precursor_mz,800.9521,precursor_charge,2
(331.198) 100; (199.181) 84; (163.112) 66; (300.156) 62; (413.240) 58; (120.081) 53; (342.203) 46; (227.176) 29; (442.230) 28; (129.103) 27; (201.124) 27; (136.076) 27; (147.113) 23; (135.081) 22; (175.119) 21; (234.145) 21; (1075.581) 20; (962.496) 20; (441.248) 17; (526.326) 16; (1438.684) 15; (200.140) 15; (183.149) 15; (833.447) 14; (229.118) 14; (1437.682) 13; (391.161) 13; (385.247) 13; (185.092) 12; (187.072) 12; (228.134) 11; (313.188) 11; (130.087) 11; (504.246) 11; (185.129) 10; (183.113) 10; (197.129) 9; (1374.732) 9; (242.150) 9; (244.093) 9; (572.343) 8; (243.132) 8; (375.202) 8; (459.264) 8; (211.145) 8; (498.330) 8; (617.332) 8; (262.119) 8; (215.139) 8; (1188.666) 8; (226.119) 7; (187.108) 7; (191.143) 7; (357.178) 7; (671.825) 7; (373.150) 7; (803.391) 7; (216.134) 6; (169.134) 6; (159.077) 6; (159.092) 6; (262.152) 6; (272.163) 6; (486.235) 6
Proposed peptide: LIDALIENFLQPSK
Confidence: 0.99
Other possibilities: -
Modifications: none
Theoretical neutral mass: 1599.8872 Da
Mass error: +1.5 ppm
Share of listed intensity explained: 74%
Bonds covered: 10 of 13
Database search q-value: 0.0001
Species: Homo sapiens
Observed mass: 1599.890 Da
Stretches of unproven order: N8-F9, L10-Q11
Assignments: 120.081 [immonium F], 129.103 [y1-H2O], 130.087 [y1-NH3], 147.113 [y1], 159.077 [DA-CO internal], 185.092 [PS internal], 185.129 [AL internal], 187.072 [DA internal], 199.181 [a2], 201.124 [ID-CO internal], 215.139 [IE-CO internal], 216.134 [y2-H2O], 226.119 [QP internal], 227.176 [b2], 229.118 [ID internal], 234.145 [y2], 242.150 [LQ internal], 243.132 [IE internal], 244.093 [EN internal], 262.119 [NF internal], 300.156 [IDA internal], 313.188 [y3-H2O], 331.198 [y3], 342.203 [b3], 357.178 [IEN internal], 373.150 [ENF-H2O internal], 375.202 [NFL internal], 385.247 [a4], 391.161 [ENF internal], 413.240 [b4], 441.248 [y4-H2O], 442.230 [y4-NH3], 498.330 [a5], 504.246 [IENF internal], 526.326 [b5], 572.343 [y5], 833.447 [y7], 962.496 [y8], 1075.581 [y9], 1188.666 [y10], 1374.732 [y12]

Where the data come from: The material is from Homo sapiens. Sample conditions: strain: Panc-1; material: pancreatic ductal adenocarcinoma cells; treatment: pull-down with bait Flag-PAI-1; extract: anti-Flag immunoprecipitate. Proteins were cut into peptides with trypsin. Instrument used: Q Exactive Plus. Fragmentation used: HCD.